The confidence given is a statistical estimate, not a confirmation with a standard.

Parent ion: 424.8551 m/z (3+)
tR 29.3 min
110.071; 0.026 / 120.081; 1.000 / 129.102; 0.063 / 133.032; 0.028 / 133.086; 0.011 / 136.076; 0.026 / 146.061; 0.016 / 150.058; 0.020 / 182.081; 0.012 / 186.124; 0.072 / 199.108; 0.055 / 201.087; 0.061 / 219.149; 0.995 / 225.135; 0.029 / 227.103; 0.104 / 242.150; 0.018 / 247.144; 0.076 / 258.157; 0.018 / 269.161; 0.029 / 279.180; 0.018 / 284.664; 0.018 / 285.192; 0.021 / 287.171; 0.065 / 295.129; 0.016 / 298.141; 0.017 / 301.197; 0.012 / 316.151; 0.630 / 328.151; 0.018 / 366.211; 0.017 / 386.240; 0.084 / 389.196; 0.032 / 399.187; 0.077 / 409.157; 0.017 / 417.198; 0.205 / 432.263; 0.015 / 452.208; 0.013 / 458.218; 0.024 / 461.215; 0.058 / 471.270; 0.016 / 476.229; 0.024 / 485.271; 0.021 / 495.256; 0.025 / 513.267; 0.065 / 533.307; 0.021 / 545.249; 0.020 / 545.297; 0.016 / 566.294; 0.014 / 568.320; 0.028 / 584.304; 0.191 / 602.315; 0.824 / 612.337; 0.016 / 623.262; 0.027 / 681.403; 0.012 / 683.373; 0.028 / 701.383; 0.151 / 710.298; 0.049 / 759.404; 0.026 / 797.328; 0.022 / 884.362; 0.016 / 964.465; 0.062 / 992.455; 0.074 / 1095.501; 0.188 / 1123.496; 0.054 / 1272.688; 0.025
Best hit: RTMSSSDRAMM
Confidence: 0.90
Could also be: none
Elemental formula: C47H85N17O18S3
Theoretical neutral mass: 1271.5421 Da
Bonds covered: 8 of 10
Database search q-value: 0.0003
Species: Homo sapiens
Measured neutral mass: 1271.543 Da
Residues whose order the peaks leave open: R1-T2, D7-R8
Fragment annotation: y1 = 150.058, b2 = 258.157, b3 = 389.196, b8-H2O^2 = 452.208, b4-H2O = 458.218, b8^2 = 461.215, b4 = 476.229, b5-H2O = 545.249, y5 = 623.262, y6 = 710.298, y7 = 797.328, y8 = 884.362, a9 = 964.465, b9 = 992.455, a10 = 1095.501, b10 = 1123.496

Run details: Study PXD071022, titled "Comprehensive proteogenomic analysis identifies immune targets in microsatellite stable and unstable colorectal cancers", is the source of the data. The biological source of the sample is Homo sapiens. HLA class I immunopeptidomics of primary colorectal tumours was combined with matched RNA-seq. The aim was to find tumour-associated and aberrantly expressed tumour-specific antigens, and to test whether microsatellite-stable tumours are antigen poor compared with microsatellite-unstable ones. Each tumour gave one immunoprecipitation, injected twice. Experimental condition: material: primary tumor tissue (colon); clinical group: colorectal adenocarcinoma; extract: HLA class I peptides (W6/32 immunoprecipitation). The samples were not digested with a protease. The experiment used Orbitrap Ascend as its mass spectrometer.